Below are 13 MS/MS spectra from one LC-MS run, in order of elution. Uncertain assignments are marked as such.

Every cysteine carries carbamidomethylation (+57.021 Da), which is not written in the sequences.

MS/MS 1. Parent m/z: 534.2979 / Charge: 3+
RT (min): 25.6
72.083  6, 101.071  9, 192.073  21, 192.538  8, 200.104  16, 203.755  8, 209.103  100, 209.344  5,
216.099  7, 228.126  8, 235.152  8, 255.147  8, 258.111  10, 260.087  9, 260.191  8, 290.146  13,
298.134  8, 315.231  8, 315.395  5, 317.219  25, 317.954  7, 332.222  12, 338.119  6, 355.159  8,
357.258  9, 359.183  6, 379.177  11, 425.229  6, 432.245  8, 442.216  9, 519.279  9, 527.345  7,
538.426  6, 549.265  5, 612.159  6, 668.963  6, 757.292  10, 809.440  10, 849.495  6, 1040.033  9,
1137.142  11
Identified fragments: 317.219 = y3 +GLK, 432.245 = y4 +D, 519.279 = y5 +S, 209.103 = b2 +AH, 260.087 = internal SDG, 72.083 = imm. V
Sequence: AHGKKVLNSFSDGLK - high, 90%

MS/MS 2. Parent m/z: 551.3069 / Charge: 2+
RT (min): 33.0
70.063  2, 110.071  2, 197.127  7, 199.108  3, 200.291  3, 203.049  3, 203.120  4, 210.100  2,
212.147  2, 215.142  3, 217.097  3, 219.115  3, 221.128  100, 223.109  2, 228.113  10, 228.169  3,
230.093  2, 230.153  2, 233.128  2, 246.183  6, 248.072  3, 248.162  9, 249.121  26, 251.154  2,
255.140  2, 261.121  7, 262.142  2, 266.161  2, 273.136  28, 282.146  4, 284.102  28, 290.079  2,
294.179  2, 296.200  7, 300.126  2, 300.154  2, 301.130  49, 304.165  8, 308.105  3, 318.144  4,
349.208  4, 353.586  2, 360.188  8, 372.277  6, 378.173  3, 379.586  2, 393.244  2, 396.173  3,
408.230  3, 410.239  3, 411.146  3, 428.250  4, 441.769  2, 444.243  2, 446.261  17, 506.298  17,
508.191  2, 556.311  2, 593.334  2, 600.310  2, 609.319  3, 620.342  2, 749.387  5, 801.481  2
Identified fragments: 246.183 = y2 +VK, 506.298 = y4 +PY, 801.481 = y7 +PVV, 301.130 = b2 +YH, 228.169 = y2-H2O, 273.136 = a2, 556.311 = internal PVVPY, 70.063 = imm. P, 110.071 = imm. H
Sequence: YHPVVPYVK - moderate, 80%

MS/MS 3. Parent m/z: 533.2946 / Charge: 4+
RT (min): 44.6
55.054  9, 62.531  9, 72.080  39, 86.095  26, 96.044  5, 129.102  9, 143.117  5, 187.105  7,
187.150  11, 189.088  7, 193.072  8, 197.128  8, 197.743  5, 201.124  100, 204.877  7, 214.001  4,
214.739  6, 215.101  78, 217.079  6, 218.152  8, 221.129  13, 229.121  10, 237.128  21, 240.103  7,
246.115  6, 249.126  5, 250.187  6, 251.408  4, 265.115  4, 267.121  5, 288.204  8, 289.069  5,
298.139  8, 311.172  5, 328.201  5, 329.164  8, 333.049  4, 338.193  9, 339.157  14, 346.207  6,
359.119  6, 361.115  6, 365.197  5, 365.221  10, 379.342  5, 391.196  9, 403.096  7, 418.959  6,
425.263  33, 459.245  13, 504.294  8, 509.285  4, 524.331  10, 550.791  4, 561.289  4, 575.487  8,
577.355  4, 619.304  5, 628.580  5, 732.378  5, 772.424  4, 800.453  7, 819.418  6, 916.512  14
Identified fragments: 288.204 = y2 +LR, 425.263 = y3 +H, 524.331 = y4 +V, 916.512 = y8, 215.101 = b2 +VD, 504.294 = internal LSFR, 72.080 = imm. V, 86.095 = imm. L/I
Sequence: VDLSFRPAQSLPASHVHLR - high, 90%

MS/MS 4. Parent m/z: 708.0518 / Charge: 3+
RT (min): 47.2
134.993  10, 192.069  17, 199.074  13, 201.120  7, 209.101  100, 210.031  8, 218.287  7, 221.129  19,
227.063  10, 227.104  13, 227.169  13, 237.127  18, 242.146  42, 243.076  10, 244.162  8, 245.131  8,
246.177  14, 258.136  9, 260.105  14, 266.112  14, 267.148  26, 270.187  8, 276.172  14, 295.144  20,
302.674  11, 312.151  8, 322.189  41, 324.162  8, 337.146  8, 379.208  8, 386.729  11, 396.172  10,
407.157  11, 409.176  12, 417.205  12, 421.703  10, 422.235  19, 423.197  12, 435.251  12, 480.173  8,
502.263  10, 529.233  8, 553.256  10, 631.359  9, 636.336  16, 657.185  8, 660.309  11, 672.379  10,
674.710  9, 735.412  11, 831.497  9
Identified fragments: 422.235 = y4, 636.336 = y6 +VD, 735.412 = y7 +V, 209.101 = b2 +AH, 322.189 = b3 +I, 379.208 = b4 +G, 386.729 = b8++, 435.251 = b9++ +P, 276.172 = y2-H2O
Sequence: AHIGKPAPPFQATAVVDGAFK - high, 90%

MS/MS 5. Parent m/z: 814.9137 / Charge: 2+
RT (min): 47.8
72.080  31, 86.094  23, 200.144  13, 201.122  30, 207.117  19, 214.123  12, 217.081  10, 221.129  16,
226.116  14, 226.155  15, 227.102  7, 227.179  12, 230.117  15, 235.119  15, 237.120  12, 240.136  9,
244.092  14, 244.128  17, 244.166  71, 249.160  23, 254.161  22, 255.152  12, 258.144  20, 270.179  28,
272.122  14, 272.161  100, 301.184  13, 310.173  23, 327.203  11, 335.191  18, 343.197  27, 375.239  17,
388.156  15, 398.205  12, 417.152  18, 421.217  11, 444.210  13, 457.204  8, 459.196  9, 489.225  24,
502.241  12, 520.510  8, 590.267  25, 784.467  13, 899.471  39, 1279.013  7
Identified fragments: 489.225 = y4, 590.267 = y5 +T, 899.471 = y8 +PIV, 201.122 = b2 +TV, 272.161 = b3 +A, 343.197 = b4 +A, 244.166 = a3, 258.144 = internal VTG, 417.152 = internal AACN, 72.080 = imm. V, 86.094 = imm. L/I
Sequence: TVAACNLPIVTGPCR - high, 90%

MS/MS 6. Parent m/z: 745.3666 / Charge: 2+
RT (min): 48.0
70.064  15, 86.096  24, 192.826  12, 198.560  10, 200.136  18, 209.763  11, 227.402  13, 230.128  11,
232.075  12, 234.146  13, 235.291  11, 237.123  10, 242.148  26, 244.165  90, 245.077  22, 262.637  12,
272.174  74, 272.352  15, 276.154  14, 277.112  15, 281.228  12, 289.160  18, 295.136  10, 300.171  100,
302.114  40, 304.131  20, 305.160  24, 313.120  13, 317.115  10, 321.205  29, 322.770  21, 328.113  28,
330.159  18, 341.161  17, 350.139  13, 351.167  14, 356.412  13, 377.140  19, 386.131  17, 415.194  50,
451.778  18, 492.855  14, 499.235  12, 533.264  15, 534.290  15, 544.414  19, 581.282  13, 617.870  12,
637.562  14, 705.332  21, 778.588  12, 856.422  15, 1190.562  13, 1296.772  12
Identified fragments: 533.264 = y4, 1190.562 = y10, 300.171 = b2 +LW, 415.194 = b3 +D, 856.422 = b7, 272.174 = a2, 86.096 = imm. L/I
Sequence: LWDELQATTQER - high, 90%

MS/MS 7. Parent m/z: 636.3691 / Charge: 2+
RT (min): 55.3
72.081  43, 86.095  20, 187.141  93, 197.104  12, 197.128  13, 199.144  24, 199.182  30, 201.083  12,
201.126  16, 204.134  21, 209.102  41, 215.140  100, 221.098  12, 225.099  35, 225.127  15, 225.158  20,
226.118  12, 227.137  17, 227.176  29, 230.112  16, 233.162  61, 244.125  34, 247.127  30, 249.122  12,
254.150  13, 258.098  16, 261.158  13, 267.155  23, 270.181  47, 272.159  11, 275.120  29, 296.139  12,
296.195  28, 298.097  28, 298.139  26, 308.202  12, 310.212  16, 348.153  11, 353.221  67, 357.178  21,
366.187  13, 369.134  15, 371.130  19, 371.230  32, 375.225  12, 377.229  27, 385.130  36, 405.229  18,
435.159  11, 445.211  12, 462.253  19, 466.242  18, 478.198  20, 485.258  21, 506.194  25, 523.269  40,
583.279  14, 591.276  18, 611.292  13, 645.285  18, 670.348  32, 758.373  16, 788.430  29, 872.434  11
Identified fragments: 788.430 = y7, 270.181 = b3 +GVL, 371.230 = b4 +T, 353.221 = b4-H2O, 72.081 = imm. V, 86.095 = imm. L/I
Sequence: GVLTLGNSLIER - high, 90%
Another precursor seems to contribute: FLSHCLLVTLACHHPAEFTPAVHASLDK [z=5] - 261.158 = b2, 375.225 = y3, 462.253 = y4, 645.285 = b5, 670.348 = y6

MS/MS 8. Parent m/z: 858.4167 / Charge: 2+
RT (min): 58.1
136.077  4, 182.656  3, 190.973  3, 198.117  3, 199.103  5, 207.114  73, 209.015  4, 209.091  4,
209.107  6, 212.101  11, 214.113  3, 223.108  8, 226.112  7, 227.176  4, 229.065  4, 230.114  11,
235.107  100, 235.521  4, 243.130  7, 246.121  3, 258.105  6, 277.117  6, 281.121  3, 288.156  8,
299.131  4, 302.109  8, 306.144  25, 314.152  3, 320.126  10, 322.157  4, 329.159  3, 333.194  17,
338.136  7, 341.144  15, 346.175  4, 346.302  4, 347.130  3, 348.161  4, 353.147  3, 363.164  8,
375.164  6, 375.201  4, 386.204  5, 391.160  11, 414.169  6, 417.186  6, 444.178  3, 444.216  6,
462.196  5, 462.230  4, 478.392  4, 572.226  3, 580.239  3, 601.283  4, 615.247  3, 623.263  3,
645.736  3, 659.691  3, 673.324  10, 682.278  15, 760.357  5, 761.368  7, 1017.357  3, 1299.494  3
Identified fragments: 333.194 = y2 +WK, 462.230 = y3 +E, 673.324 = y5 +PN, 760.357 = y6 +S, 235.107 = b2 +YA, 306.144 = b3 +A, 444.216 = y3-H2O, 375.164 = b4-H2O, 462.196 = b5-H2O, 207.114 = a2, 212.101 = internal PN, 230.114 = internal AAS, 281.121 = internal SPN-H2O, 288.156 = internal SLS, 299.131 = internal SPN, 341.144 = internal PNE, 136.077 = imm. Y
Sequence: YAASSYLSLSPNEWK - high, 90%

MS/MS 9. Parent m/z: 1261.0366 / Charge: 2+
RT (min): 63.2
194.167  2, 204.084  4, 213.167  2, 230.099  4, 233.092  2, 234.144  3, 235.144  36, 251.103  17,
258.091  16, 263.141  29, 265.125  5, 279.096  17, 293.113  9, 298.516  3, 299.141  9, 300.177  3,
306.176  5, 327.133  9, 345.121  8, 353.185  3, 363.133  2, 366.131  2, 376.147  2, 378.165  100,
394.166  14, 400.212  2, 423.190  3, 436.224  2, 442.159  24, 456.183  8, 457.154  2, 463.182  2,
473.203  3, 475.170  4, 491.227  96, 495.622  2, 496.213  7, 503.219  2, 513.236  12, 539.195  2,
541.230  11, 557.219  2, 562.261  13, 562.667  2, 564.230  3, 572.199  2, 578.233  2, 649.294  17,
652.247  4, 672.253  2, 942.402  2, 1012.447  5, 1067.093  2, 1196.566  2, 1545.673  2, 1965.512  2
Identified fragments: 234.144 = y2 +SK, 491.227 = y4 +PC, 562.261 = y5 +A, 649.294 = y6 +S, 1012.447 = y9 +AEY, 1196.566 = y11 +AI, 263.141 = b2 +VY, 378.165 = b3 +D, 541.230 = b4 +Y, 235.144 = a2, 513.236 = a4, 233.092 = internal YS-H2O, 251.103 = internal YS, 258.091 = internal PC, 279.096 = internal YD, 293.113 = internal YE, 327.133 = internal YY, 345.121 = internal PCS, 442.159 = internal YDY, 463.182 = internal DEFA, 557.219 = internal YYET
Sequence: VYDYYETDEFAIAEYSAPCSK - high, 90%

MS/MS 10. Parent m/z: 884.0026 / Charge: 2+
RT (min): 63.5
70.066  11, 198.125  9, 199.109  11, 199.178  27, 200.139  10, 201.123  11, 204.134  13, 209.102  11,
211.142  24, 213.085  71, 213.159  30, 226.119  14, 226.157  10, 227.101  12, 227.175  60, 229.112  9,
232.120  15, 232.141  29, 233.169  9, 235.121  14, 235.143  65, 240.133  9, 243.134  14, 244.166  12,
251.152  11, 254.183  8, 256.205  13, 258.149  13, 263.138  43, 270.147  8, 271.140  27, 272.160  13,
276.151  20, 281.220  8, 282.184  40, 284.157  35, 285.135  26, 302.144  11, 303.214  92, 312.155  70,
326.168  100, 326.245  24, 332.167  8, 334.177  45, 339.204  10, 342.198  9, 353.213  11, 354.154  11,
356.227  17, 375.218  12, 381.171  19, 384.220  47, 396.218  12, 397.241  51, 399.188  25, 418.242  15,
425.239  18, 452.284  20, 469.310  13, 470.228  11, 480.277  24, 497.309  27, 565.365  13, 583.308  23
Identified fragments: 303.214 = y2 +KR, 418.242 = y3 +D, 211.142 = b2 +LP, 326.168 = b3 +D, 425.239 = b4 +V, 583.308 = b6 +SA, 397.241 = a4, 70.066 = imm. P
Sequence: LPDVSALELQGLIDKR - high, 90%

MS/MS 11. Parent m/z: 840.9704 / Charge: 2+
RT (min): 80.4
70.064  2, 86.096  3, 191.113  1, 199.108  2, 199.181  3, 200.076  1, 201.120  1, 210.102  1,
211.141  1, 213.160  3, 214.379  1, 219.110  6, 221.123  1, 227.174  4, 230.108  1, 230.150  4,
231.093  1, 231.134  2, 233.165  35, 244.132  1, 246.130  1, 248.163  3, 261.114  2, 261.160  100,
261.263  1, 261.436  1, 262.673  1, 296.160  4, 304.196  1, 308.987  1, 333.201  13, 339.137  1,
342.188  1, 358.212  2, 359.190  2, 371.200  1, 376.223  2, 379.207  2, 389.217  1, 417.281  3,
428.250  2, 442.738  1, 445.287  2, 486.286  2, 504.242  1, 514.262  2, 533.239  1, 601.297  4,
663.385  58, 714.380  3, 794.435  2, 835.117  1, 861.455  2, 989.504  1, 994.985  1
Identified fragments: 248.163 = y2 +TK, 376.223 = y3 +Q, 794.435 = y7, 261.160 = b2 +IF, 445.287 = b4 +AI, 230.150 = y2-H2O, 231.134 = y2-NH3, 358.212 = y3-H2O, 359.190 = y3-NH3, 389.217 = y7-NH3++, 233.165 = a2, 199.108 = internal PT, 70.064 = imm. P, 86.096 = imm. L/I
Sequence: IFAIPPTFASIFQTK - high, 90%

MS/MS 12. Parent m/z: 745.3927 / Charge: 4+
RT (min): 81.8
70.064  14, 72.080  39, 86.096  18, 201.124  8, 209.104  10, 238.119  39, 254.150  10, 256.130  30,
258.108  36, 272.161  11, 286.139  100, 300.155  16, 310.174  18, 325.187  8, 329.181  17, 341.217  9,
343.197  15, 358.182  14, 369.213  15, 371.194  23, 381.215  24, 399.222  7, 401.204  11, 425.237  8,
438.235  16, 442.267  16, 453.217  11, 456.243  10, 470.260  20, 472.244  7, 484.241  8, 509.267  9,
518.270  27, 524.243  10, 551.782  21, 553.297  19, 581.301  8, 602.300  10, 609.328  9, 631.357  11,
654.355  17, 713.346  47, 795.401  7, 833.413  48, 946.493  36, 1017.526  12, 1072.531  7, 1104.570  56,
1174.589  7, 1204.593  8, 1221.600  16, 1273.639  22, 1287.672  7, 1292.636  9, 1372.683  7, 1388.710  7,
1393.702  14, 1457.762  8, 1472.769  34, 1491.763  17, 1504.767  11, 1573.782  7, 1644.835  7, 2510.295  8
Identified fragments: 310.174 = y2 +YK, 381.215 = y3 +A, 518.270 = y4 +H, 631.357 = y5 +L, 833.413 = y7 +SD, 946.493 = y8 +L, 1017.526 = y9 +A, 509.267 = y9++, 1104.570 = y10 +S, 609.328 = y11++ +L, 1472.769 = y14 +PSA, 286.139 = b3 +VAD, 470.260 = b5 +AL, 1393.702 = b14, 1174.589 = b24++, 553.297 = b6-H2O, 654.355 = b7-H2O, 442.267 = a5, 201.124 = internal LS, 209.104 = internal AH, 238.119 = internal PSA-H2O, 254.150 = internal TAV-H2O, 256.130 = internal PSA, 258.108 = internal ADA, 272.161 = internal TAV, 300.155 = internal DAL, 343.197 = internal TAVA, 369.213 = internal LPSA, 371.194 = internal ADAL, 401.204 = internal DALT, 456.243 = internal PSALS, 70.064 = imm. P, 72.080 = imm. V, 86.096 = imm. L/I
Sequence: VADALTTAVAHLDDLPSALSALSDLHAYK - high, 90%

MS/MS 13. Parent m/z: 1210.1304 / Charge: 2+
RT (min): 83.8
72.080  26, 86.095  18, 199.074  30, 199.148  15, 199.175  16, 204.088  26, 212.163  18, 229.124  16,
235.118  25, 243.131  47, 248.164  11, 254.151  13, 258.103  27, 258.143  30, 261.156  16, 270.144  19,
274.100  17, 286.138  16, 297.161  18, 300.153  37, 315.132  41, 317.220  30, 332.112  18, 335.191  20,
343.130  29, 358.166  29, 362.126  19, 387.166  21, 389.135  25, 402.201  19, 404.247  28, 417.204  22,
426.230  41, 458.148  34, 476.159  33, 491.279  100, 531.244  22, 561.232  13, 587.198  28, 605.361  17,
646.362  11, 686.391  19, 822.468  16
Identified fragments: 317.220 = y3 +GLK, 404.247 = y4 +S, 491.279 = y5 +S, 822.468 = y8 +AFI, 300.153 = b3 +GIE, 531.244 = b6 +SGS, 258.143 = internal SGL, 274.100 = internal ESG, 426.230 = internal PSGLA, 86.095 = imm. L/I
Sequence: GIESGSEDLEILPSGLAFISSGLK - high, 90%

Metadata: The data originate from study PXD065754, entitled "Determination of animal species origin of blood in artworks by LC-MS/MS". Experimental condition: extract: tryptic peptide digest. Digestion was done with trypsin. What were the spectra measured on? timsTOF HT.